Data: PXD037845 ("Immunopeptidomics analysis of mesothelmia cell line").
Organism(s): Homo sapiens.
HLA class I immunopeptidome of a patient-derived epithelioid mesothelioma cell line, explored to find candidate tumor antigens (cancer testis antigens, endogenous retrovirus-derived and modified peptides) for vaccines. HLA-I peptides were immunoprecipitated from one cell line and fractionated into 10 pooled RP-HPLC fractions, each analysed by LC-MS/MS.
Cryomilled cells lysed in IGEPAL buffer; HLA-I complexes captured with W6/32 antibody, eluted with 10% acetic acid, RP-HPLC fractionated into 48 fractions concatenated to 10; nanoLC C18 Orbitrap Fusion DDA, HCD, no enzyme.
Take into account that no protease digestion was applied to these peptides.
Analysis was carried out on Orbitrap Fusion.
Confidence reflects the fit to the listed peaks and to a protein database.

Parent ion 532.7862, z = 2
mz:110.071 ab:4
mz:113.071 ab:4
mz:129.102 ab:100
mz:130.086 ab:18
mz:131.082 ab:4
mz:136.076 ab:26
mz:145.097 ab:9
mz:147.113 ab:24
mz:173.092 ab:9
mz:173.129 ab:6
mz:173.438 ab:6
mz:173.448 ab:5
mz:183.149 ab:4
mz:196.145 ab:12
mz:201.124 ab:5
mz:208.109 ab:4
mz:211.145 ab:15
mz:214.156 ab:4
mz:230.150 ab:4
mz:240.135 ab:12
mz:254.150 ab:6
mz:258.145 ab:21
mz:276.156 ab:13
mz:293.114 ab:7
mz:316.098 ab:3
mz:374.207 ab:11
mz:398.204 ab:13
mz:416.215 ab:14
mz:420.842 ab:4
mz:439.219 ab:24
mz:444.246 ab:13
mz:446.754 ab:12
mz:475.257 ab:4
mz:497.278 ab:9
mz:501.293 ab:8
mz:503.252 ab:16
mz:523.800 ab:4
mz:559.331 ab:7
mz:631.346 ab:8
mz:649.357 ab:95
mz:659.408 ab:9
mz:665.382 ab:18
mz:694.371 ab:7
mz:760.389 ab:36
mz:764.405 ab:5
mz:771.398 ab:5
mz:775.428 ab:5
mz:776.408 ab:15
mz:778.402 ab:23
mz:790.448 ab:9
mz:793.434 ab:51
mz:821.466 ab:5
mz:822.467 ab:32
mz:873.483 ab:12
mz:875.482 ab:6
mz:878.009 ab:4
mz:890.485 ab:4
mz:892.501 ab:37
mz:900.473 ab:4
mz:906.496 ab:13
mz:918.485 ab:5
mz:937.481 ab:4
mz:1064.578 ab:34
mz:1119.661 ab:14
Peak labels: 147.113 y1 +K, 276.156 y2 +E, 439.219 y3 +Y, 649.357 y5 +PL, 778.402 y6 +E, 906.496 y7 +K, 416.215 b4, 129.102 y1-H2O, 130.086 y1-NH3, 258.145 y2-H2O, 631.346 y5-H2O, 760.389 y6-H2O, 398.204 b4-H2O, 771.398 b7-H2O, 131.082 a2, 374.207 int. PLY, 503.252 int. EPLY, 136.076 Imm-Y
Assignment: GTKEPLYEK
Match confidence: near certain
Precursor error: +2.7 ppm; Share of listed intensity explained: 50%; Backbone bonds with an ion: 6 of 8; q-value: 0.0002; From protein: Cleavage and polyadenylation specificity factor subunit 5 (NUDT21, O43809); Position in protein: 48-56; Neutral mass: 1063.558 Da